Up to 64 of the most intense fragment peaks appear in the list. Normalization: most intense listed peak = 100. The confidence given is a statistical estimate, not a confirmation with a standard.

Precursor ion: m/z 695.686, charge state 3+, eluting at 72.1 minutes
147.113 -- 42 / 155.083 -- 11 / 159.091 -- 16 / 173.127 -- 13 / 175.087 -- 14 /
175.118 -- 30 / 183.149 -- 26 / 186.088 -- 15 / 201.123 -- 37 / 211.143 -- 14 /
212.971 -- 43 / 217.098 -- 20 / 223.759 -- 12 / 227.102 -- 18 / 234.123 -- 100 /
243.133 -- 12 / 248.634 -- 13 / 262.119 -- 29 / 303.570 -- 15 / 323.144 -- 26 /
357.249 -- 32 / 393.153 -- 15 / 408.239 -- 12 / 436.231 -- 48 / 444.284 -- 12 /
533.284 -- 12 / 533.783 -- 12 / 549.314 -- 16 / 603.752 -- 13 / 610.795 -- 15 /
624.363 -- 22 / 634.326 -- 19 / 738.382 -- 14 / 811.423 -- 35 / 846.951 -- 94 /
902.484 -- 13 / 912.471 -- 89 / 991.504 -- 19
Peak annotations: 147.113 y1 | 357.249 y3 | 444.284 y4 | 846.951 y14++ | 912.471 y15++ | 262.119 b2 | 234.123 a2 | 183.149 PL-CO internal | 211.143 PL internal
Call: NFMAFQVLREEEFSPLK (confidence 90%)
Elemental formula: C96H145N23O27S
Monoisotopic mass: 2084.0401 Da
Explained intensity: 44%
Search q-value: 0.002
Species: Bos taurus
Neutral mass: 2084.036 Da
Order not shown by the fragments: N1-F2, A4-F13, P15-L16

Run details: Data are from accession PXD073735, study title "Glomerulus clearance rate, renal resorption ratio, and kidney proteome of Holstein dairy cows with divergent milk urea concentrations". The material is from Bos taurus. Conditions of this sample: strain: German Holstein; material: kidney cortex and medulla; medium: total mixed ration, 15% crude protein. The peptides come from proteins digested with trypsin. Acquisition was done on Q Exactive HF.